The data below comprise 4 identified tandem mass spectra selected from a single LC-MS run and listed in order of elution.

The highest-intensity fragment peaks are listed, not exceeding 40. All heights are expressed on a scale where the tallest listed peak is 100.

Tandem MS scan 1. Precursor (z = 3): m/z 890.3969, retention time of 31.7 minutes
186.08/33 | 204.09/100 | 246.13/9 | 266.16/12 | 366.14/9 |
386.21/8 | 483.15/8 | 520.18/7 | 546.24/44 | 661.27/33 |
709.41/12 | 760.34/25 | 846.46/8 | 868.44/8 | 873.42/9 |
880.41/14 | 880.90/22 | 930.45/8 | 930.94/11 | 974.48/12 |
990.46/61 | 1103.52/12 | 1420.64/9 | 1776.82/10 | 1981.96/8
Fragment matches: ox HexNAc-H2O = 186.08; ox HexNAc = 204.09; a2 = 246.13; ox HexHexNAc = 366.14; y4 = 386.21; y5 = 546.24; y6 = 661.27; y7 = 760.34; y8 = 873.42; y9 = 974.48; Y1++ = 990.46; y10 = 1103.52; Y0 = 1776.82
Match: C(cam)LGTKNETIVDC(cam)GPGR carrying about 892 Da of N-glycan of unsettled composition (confidence 90%)
Observed mass: 2668.169 Da

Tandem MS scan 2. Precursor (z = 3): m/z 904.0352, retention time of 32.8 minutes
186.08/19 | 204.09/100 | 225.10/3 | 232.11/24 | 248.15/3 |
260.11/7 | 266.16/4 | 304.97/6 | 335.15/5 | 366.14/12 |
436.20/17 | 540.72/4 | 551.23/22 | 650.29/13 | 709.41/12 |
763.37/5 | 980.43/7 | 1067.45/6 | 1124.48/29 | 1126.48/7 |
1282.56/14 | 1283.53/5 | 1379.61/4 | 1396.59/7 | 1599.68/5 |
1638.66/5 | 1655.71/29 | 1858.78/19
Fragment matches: ox HexNAc-H2O = 186.08; ox HexNAc = 204.09; a2 = 232.11; b2 = 260.11; y2 = 335.15; ox HexHexNAc = 366.14; y3 = 436.20; y4 = 551.23; y5 = 650.29; y6 = 763.37; y8 = 980.43; y9 = 1067.45; y10 = 1124.48; y12 = 1282.56; y13 = 1396.59; Y0 = 1655.71; Y1 = 1858.78
Match: C(cam)VNGTGSGC(cam)LVDTC(cam)R carrying about 1054 Da of N-glycan of unsettled composition (confidence 90%)
Observed mass: 2709.084 Da

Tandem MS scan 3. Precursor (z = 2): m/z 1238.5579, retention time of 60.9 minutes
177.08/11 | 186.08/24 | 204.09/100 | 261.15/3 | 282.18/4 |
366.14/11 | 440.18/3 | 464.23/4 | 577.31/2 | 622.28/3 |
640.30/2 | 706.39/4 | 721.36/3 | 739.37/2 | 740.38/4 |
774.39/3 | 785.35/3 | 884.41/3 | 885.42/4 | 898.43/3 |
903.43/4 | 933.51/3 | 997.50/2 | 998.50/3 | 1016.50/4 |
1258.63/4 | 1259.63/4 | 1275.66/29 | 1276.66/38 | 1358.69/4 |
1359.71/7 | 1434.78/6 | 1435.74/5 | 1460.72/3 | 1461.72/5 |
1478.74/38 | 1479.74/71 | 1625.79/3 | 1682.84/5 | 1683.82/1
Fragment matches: ox HexNAc-H2O = 186.08; ox HexNAc = 204.09; y2 = 261.15; b3-H2O = 282.18; ox HexHexNAc = 366.14; b6-H2O = 721.36; b6 = 739.37; b7-H2O = 884.41; b8-H2O = 997.50; Y0 = 1275.66; Y0 iso1 = 1276.66; Y1 = 1478.74
Match: VTVYFEYLNK with an N-glycan of about 1200 Da, composition not settled (confidence 90%)
Observed mass: 2475.101 Da

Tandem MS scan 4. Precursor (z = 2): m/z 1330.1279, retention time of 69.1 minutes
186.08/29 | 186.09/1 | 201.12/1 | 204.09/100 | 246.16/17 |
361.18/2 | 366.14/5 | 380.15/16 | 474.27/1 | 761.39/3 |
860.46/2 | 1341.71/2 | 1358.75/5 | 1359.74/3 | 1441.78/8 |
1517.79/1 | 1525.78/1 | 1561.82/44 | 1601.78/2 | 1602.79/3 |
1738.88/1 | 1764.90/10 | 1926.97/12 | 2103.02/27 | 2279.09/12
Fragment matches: ox HexNAc-H2O = 186.08; b2 = 201.12; ox HexNAc = 204.09; y2 = 246.16; y3 = 361.18; ox HexHexNAc = 366.14; y4 = 474.27; y6 = 761.39; y7 = 860.46; Y0 = 1358.75; Y1 = 1561.82; Y2 = 1764.90; Y3 = 1926.97
Match: TVALNVTWIDAR carrying about 1298 Da of N-glycan of unsettled composition, taking the precursor as the M+2 isotope peak (confidence 90%)
Observed mass: 2658.241 Da

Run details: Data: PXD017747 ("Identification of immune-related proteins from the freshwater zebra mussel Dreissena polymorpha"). The analysed material came from Dreissena polymorpha. The peptides come from proteins digested with trypsin. These spectra were measured on Q Exactive HF.